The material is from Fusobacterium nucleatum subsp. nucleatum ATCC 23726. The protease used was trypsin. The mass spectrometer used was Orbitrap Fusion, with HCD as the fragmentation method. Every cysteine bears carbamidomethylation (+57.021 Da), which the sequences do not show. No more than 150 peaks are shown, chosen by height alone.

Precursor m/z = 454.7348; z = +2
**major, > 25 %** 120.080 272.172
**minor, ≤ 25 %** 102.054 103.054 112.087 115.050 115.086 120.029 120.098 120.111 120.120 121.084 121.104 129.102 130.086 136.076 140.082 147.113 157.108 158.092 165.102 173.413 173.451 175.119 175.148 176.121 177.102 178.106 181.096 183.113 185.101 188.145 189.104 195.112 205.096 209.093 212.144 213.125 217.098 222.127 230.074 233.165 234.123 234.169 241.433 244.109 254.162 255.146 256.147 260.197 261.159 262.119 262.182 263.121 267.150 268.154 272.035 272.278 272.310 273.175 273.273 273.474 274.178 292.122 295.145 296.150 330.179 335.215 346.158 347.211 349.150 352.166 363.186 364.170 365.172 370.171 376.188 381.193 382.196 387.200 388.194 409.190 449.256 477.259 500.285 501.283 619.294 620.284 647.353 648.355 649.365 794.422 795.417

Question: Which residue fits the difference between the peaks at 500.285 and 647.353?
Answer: The two peaks differ by 147.068; this matches phenylalanine (F), residue mass 147.068.

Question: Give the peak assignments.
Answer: y1+ at 175.119; y2+ at 272.172; y3+ at 387.200; y4+ at 500.285; y5+ at 647.353; y6+ at 794.422; b2+ at 115.050; b3+ at 262.119; b4+ at 409.190; y1-H2O+ at 157.108; y1-NH3+ at 158.092; y2-H2O+ at 254.162; y2-NH3+ at 255.146; y3-NH3+ at 370.171; b3-H2O+ at 244.109; b6-H2O+ at 619.294; a3+ at 234.123; a4+ at 381.193; internal-GF-CO at 177.102; internal-GF at 205.096; internal-FI-CO at 233.165; internal-FI at 261.159; internal-FF-CO at 267.150; internal-FF at 295.145; internal-GFF at 352.166; internal-FID at 376.188; Imm-R-NH3 at 112.087; Imm-F at 120.080; y1+ isotope at 176.121; internal-GF-CO isotope at 178.106; internal-FI-CO isotope at 234.169; y2-NH3+ isotope at 256.147; b3+ isotope at 263.121; internal-FF-CO isotope at 268.154; y2+ isotope at 273.175; y2+ 2nd isotope at 274.178; internal-FF isotope at 296.150; a4+ isotope at 382.196; y5+ isotope at 648.355

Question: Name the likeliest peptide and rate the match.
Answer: GGFFIDPR
Confidence: 0.99

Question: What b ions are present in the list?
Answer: b2, b3 and b4.